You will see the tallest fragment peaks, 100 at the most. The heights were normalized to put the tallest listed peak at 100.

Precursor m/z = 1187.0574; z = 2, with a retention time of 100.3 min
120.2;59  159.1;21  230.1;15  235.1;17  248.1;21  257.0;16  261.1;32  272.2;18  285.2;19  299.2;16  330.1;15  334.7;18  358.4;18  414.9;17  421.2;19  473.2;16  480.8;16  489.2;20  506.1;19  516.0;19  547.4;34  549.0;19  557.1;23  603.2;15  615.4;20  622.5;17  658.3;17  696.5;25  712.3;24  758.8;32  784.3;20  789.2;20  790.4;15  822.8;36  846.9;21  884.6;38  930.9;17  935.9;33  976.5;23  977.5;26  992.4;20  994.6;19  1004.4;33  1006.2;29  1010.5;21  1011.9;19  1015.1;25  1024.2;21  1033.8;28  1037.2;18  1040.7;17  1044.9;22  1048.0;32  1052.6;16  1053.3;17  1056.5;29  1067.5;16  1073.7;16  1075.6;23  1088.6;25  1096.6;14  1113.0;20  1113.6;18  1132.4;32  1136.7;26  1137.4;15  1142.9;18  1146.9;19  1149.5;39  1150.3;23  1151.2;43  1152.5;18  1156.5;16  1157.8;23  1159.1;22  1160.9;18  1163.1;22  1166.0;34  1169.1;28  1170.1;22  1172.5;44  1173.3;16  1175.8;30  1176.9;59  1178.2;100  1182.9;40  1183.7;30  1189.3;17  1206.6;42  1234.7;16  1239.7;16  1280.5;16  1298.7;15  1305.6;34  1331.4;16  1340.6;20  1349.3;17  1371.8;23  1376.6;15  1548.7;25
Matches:
  FLSFGESGN[+0.9840]GAVMVDNAEWLTK, probability 95%
PTMs: deamidation on N9; Share of listed intensity explained: 23%; From protein: Tyrosine--tRNA ligase (tyrS, A0AAX3W9T0); Position in protein: 117-138; Organism: Methylorubrum extorquens
Peak labels: 248.1 y2, 547.4 y4, 976.5 y8, 1075.6 y9, 1206.6 y10, 1305.6 y11, 1376.6 y12, 1548.7 y14, 846.9 y16(2+), 1113.6 y21(2+), 261.1 b2, 1298.7 b13, 230.1 y2-H2O, 658.3 y5-H2O, 330.1 b3-H2O, 1149.5 b12-H2O, 1280.5 b13-H2O, 1178.2 precursor-H2O(2+), 159.1 immonium W, 1150.3 b12-H2O M+1

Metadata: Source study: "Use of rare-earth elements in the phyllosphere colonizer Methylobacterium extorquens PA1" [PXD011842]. The analysed material came from Methylorubrum extorquens PA1. Sample details: strain: PA1; material: bacterial cells. Digestion enzyme: trypsin. How were the spectra acquired? On Orbitrap Fusion, using HCD. Fragment tolerance: 0.5 m/z.